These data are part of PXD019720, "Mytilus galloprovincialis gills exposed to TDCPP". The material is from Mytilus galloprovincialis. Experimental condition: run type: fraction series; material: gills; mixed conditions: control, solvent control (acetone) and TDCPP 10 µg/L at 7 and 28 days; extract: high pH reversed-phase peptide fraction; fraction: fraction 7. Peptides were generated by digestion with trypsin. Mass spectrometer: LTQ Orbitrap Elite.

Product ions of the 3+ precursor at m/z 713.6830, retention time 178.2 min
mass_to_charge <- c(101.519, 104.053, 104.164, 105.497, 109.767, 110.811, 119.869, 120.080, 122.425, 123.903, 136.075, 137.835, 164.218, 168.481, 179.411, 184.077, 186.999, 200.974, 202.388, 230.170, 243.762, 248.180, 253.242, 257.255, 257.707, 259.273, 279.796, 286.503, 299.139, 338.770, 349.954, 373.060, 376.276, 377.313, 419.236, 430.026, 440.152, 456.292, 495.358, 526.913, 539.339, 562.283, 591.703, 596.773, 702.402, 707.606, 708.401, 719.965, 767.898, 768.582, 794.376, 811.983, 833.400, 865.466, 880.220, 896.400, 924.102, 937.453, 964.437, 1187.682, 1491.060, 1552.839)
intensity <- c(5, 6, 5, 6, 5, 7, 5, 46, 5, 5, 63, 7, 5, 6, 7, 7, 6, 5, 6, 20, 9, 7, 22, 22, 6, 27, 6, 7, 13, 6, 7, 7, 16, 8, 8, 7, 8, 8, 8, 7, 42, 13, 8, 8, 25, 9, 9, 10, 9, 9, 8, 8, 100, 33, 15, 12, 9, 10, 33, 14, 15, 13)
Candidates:
1) (+229.16)-SMNVDGMFYYYYK(+229.16) [high]
PTMs: a TMT 6/10/11-plex tag on the N-terminus and a TMT 6/10/11-plex tag on K13 | Formula: C95[13C]8H145N17[15N]2O26S2 | Matched intensity: 47% | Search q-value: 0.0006 | Observed mass: 2138.027 Da | Residues whose order the peaks leave open: S1-N3, V4-G6, F8-Y9
Fragment assignments:
mz,ion
833.400,b(6)
136.075,Imm-Y
120.080,Imm-F
539.339,y(2)
865.466,y(4)
964.437,b(7)
702.402,y(3)
230.170,intact tag
376.276,y(1)
562.283,b(3)
104.053,Imm-M